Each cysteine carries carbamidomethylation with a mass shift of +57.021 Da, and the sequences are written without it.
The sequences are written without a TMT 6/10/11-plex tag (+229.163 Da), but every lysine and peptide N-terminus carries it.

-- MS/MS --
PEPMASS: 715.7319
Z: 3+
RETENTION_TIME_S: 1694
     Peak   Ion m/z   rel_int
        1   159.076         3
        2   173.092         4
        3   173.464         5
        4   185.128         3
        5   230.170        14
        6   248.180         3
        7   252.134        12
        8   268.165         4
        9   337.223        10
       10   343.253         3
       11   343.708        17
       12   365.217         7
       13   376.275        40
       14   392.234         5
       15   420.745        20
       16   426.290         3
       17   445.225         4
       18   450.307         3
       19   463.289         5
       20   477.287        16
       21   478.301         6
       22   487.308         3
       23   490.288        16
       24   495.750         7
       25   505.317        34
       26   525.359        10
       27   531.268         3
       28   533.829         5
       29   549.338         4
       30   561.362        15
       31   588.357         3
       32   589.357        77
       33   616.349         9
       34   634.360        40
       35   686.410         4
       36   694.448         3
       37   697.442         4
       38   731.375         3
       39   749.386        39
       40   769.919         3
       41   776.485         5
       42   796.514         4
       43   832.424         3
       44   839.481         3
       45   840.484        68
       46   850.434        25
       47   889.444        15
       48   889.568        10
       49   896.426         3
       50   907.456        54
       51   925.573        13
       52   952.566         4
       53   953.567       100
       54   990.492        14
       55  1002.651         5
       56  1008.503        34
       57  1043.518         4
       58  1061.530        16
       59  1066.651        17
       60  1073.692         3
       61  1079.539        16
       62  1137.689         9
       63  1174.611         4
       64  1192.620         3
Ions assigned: 376.275 is y1 +K | 505.317 is y2 +E | 634.360 is y3 +E | 749.386 is y4 +D | 850.434 is y5 +T | 907.456 is y6 +G | 1008.503 is y7 +T | 1079.539 is y8 +A | 1192.620 is y9 +L | 343.253 is b1 +L | 490.288 is b2 +M(+15.99) | 589.357 is b3 +V | 686.410 is b4 +P | 840.484 is b6 +PG | 953.567 is b7 +L | 1066.651 is b8 +L | 1137.689 is b9 +A | 487.308 is y2-18 | 616.349 is y3-18 | 731.375 is y4-18 | 832.424 is y5-18 | 889.444 is y6-18 | 445.225 is y6-18^2+ | 990.492 is y7-18 | 495.750 is y7-18^2+ | 1061.530 is y8-18 | 531.268 is y8-18^2+ | 1174.611 is y9-18 | 769.919 is y13-18^2+ | 426.290 is b2-64 | 525.359 is b3-64 | 776.485 is b6-64 | 889.568 is b7-64 | 1002.651 is b8-64 | 1073.692 is b9-64 | 561.362 is a3 | 925.573 is a7 | 159.076 is internal-TG | 173.092 is internal-AT | 185.128 is internal-LA | 252.134 is internal-PPG | 268.165 is internal-PGL | 365.217 is internal-PPGL | 478.301 is internal-PPGLL | 549.338 is internal-PPGLLA | 230.170 is whole tag
Leading candidate: LM(+15.99)VPPGLLATGTDEEK (prob. 99%)
Modifications: oxidation on M2; Mass error: -3.1 ppm; Protein: Putative curved DNA-binding protein (CTHT_0023380, G0S4S7); Order not fixed by the main ion series: P5-G6

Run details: organism=Thermochaetoides thermophila. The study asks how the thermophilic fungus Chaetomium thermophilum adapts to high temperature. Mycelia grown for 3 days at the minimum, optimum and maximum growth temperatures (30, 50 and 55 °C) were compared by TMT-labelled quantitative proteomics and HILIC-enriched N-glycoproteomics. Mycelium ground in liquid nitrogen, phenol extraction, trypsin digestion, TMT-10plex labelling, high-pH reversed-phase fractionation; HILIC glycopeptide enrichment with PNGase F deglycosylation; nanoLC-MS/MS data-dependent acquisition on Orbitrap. Sample details: strain: CGMCC 3.17990; material: mycelium; medium: CCM medium; time: 3 days growth; temperature: 30, 50 and 55 °C mixed in one TMT set; fraction: 1. The proteins had been digested by trypsin. Setup: Q Exactive Plus, HCD.